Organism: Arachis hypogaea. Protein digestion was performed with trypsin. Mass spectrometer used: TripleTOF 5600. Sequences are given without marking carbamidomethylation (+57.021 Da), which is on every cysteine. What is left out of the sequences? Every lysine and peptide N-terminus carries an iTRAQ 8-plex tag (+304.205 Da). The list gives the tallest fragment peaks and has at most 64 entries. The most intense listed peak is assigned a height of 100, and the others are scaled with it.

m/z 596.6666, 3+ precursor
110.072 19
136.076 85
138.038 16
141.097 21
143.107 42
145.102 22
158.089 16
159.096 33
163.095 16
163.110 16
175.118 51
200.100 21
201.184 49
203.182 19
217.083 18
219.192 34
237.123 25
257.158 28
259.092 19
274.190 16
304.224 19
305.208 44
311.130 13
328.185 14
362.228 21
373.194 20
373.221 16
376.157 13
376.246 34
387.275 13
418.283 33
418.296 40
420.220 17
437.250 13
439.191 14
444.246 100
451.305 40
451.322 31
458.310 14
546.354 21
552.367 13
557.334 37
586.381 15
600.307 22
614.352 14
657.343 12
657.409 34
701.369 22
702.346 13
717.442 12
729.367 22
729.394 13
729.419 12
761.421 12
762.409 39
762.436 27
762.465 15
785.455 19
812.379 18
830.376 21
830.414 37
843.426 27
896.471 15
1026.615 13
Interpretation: IQTDIQQAQALVR - almost certain
Modified residues: only the fixed ones; Molecular formula: C70[13C]7H134N23[15N]O24; Backbone bonds with an ion: 9 of 12; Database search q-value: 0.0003; Residues the ladder does not order: T3-D4, I5-Q6, A8-Q9
Peak assignments:
175.118  y1
274.190  y2
387.275  y3
458.310  y4
657.409  y6
785.455  y7
1026.615  y9
418.296  b1
546.354  b2
762.436  b4
257.158  y2-NH3